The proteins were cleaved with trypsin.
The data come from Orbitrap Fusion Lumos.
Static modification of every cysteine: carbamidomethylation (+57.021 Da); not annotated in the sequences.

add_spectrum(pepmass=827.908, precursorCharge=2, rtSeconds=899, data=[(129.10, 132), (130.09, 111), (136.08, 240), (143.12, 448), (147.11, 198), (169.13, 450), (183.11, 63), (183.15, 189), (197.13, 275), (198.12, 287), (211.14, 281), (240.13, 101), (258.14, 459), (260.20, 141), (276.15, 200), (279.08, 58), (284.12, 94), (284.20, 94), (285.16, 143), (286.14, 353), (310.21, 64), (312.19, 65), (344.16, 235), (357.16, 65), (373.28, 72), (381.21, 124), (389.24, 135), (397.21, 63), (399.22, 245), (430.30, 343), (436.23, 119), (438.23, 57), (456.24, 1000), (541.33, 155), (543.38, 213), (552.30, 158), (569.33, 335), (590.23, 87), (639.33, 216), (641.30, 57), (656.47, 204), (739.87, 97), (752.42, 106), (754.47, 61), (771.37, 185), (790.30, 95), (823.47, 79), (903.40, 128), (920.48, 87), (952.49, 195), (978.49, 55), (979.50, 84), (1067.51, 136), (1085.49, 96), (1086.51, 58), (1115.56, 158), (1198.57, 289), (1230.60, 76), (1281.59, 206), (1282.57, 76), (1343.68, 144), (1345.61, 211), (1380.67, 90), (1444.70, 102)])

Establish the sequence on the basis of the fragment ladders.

Charge 2+ and m/z 827.908 put the neutral mass of the precursor at 1653.801 Da.

The y-ion series, read from the C-terminus, with a start of 19.018 (water plus a proton):
y1 147.11: +128.09 = K
y2 276.15: +129.04 = E
y3 389.24: +113.09 = L/I
y4 552.30: +163.06 = Y
y5 639.33: +87.03 = S
y6 752.42: +113.09 = L/I
y7 823.47: +71.05 = A
y8 952.49: +129.02 = E
y9 1067.51: +115.02 = D
y10 1198.57: +131.06 = M
y11 1345.61: +147.04 = M(+15.99)
From the end of the y ladder to the whole peptide (MH+): 309.20 = an unresolved gap

b ladder (N-terminus first), start = proton (1.007):
b2 211.14: +210.13 = a gap that fits L/I + P (order open)
b3 310.21: +99.07 = V
b ion 903.40: +593.19 = an unresolved gap

Reading, N- to C-terminus: [210.13]VM[+15.9949]MDEALSYLEK (unresolved stretches are given as masses). Any L could be I.

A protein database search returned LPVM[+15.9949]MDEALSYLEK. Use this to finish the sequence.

Gap 210.13 -> LP (210.137)
Total: 1653.799 Da calculated, 1653.801 Da from the precursor.

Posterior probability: 98%
Ions assigned:
ion	m/z
y1	147.11
y2	276.15
y3	389.24
y4	552.30
y5	639.33
y6	752.42
y7	823.47
y8	952.49
y9	1067.51
y10	1198.57
y11	1345.61
y13++	771.37
b2	211.14
b3	310.21
b8	903.40
y1-H2O	129.10
y1-NH3	130.09
y2-H2O	258.14
y12-CH4SO	1380.67
b10-H2O	1085.49
b13-CH4SO	1444.70
a2	183.15
PVM[+15.9949] internal	344.16
PVM[+15.9949]MD internal	590.23
imm Y	136.08